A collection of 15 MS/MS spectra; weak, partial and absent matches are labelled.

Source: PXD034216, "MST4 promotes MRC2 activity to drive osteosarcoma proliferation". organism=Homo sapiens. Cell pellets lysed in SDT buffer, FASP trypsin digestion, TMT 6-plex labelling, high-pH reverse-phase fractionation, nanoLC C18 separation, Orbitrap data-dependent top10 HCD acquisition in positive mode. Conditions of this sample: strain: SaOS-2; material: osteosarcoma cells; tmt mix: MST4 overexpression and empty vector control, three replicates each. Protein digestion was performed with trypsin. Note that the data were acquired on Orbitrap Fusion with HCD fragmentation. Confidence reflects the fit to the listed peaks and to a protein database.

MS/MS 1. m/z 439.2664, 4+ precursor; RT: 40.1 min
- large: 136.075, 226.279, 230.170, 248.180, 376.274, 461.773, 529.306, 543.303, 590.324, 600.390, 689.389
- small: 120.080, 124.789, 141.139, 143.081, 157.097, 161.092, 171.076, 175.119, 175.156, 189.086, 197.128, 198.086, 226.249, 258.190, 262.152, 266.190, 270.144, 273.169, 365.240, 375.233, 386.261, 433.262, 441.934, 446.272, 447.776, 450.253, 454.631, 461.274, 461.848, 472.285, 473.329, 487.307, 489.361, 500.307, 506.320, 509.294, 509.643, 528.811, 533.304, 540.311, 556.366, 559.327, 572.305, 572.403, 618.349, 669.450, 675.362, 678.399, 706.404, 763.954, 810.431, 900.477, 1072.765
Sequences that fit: none found

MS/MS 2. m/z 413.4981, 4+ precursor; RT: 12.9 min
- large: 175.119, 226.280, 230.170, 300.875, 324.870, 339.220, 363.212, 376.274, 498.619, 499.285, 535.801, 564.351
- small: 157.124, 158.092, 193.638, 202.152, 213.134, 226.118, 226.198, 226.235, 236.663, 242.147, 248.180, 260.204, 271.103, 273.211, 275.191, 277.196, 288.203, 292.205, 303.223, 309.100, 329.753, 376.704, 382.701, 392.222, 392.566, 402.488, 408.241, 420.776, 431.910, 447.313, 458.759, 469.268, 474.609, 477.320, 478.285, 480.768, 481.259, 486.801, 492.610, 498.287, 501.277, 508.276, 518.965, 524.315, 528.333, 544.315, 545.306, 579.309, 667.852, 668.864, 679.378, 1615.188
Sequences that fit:
- (+229.16)-RNK(+229.16)DDSTK(+229.16) [75%]
Fragment ions: 193.638 (b1(2+)), 230.170 (tag ion), 242.147 (b2-NH3(2+)), 324.870 (b4(3+)), 363.212 (b5(3+)), 376.274 (y1), 392.222 (b6(3+)), 420.776 (b3-NH3(2+)), 477.320 (y2), 478.285 (b4-NH3(2+)), 486.801 (b4(2+)), 535.801 (b5-NH3(2+)), 544.315 (b5(2+)), 564.351 (y3), 679.378 (y4)

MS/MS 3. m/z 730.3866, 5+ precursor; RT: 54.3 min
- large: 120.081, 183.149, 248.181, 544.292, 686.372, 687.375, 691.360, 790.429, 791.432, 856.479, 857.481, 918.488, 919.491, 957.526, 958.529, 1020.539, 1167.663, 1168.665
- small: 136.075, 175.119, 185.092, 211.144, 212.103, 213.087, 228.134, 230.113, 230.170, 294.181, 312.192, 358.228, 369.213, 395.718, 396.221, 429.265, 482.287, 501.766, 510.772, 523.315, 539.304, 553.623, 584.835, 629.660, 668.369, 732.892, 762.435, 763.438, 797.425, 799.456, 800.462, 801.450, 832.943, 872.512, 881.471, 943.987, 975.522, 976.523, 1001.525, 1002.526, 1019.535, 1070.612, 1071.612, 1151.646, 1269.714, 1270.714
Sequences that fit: unknown

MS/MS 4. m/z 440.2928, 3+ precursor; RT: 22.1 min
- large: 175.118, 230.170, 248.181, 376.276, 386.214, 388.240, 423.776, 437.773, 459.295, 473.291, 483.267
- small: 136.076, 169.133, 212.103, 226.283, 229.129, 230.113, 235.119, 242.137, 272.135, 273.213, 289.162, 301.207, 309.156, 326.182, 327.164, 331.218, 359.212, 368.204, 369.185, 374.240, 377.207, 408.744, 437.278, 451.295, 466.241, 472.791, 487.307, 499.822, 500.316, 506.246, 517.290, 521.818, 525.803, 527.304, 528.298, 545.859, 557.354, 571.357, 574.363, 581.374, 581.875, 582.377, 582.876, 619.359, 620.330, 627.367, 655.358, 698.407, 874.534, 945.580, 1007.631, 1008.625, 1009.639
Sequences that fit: no reliable match

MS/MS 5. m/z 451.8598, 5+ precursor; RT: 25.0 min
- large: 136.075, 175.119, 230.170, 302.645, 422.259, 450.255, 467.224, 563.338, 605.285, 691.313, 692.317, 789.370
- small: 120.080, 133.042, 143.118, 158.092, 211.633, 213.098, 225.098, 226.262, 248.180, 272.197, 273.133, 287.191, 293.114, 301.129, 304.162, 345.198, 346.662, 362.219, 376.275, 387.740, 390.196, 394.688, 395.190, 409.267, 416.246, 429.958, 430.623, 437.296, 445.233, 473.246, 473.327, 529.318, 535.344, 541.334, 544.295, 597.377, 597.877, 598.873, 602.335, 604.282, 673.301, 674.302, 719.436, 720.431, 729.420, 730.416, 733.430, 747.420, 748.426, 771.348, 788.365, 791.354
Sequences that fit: no reliable match

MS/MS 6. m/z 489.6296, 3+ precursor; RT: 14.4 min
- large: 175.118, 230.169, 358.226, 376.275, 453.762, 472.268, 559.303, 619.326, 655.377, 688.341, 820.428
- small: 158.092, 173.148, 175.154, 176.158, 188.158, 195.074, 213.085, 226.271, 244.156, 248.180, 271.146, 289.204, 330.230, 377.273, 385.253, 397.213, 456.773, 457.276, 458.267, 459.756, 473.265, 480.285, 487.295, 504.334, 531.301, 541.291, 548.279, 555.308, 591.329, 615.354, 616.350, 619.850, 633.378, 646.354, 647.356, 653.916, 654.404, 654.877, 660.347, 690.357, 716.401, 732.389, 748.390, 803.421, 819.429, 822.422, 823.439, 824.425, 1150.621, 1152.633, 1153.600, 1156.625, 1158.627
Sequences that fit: no reliable match

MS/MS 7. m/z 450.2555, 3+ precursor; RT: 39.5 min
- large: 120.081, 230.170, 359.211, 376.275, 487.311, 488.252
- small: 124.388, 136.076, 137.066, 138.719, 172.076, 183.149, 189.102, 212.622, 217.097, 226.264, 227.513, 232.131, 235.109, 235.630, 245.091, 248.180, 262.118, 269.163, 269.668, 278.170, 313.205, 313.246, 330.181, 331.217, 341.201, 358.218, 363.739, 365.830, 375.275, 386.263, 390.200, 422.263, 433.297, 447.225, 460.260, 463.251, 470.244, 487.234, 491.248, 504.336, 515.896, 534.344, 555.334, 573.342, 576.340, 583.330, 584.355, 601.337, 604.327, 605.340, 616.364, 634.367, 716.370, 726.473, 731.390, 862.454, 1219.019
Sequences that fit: unassigned

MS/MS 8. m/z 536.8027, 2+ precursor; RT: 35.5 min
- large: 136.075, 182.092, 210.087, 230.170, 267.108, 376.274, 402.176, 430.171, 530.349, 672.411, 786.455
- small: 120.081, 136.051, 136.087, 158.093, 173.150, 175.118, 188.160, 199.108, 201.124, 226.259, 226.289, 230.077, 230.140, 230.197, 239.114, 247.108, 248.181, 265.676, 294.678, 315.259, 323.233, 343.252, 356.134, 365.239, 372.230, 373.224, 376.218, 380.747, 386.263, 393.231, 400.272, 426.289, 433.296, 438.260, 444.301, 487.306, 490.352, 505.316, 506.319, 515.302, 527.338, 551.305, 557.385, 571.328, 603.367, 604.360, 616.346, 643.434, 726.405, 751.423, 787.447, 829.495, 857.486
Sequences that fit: no reliable match

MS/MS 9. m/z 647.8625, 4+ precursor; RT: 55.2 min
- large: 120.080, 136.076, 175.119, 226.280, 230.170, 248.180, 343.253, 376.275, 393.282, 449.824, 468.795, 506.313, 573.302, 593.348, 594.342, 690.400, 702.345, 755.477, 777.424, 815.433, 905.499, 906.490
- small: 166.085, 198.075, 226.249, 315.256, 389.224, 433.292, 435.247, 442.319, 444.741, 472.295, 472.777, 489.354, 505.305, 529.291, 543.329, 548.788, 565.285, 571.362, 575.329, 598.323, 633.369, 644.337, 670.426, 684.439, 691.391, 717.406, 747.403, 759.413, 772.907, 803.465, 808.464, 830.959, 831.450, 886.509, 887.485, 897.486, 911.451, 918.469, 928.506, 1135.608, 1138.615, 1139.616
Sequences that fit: not identified

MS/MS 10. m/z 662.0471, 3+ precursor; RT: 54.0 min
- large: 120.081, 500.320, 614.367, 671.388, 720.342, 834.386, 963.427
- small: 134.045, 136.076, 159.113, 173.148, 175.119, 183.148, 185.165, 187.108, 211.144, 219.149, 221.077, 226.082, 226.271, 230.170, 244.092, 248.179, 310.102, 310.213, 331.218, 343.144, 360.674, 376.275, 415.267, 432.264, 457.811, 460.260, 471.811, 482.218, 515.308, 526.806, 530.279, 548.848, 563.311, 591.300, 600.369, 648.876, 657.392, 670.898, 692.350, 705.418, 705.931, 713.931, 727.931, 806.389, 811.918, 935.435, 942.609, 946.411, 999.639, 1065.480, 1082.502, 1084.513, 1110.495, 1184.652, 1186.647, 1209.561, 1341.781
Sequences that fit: no confident match

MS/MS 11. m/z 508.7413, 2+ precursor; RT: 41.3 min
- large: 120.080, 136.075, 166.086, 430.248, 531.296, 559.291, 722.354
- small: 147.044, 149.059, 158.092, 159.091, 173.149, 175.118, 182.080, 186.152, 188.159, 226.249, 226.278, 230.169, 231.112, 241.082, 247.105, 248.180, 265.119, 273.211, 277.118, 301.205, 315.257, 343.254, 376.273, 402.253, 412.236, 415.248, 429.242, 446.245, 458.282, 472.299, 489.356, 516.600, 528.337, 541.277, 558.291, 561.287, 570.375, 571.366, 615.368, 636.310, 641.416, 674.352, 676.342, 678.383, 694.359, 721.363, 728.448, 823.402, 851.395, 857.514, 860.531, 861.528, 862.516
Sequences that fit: none found

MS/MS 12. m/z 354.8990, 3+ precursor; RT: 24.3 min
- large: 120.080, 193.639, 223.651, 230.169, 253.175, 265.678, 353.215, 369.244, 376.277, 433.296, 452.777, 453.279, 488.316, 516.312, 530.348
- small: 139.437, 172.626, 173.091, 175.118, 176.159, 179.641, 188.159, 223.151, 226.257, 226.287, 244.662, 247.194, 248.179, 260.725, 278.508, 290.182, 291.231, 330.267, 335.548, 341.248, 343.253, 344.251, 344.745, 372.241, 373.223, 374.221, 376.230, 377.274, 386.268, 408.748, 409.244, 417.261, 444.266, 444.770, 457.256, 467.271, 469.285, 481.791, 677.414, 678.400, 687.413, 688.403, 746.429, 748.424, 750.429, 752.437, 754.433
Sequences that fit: no peptide assigned

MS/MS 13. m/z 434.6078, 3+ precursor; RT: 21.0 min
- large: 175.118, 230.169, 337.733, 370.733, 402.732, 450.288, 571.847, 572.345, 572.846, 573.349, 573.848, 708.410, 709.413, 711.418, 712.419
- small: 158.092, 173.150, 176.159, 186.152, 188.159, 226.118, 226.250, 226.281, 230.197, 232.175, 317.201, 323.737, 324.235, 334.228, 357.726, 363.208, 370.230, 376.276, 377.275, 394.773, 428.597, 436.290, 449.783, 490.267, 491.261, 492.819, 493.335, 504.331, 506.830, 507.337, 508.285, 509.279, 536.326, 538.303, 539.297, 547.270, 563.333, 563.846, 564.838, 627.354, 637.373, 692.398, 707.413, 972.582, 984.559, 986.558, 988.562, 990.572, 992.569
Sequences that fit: unknown

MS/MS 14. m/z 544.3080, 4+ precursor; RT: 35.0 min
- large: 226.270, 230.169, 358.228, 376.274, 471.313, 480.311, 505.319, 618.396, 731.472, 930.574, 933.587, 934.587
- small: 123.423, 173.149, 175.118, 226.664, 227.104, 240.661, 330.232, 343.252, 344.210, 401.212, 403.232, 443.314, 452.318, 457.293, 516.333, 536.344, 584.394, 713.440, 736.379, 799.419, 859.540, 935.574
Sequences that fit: no confident match

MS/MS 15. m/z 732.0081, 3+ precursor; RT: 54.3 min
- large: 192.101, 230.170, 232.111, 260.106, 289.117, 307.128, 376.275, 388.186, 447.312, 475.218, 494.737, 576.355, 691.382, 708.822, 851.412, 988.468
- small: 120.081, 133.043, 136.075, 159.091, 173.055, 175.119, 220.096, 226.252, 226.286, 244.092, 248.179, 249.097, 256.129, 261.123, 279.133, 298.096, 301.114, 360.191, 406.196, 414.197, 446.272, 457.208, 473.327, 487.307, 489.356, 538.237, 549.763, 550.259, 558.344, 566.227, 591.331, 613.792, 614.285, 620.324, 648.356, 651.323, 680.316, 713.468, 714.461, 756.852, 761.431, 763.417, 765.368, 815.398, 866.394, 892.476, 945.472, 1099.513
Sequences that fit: no confident match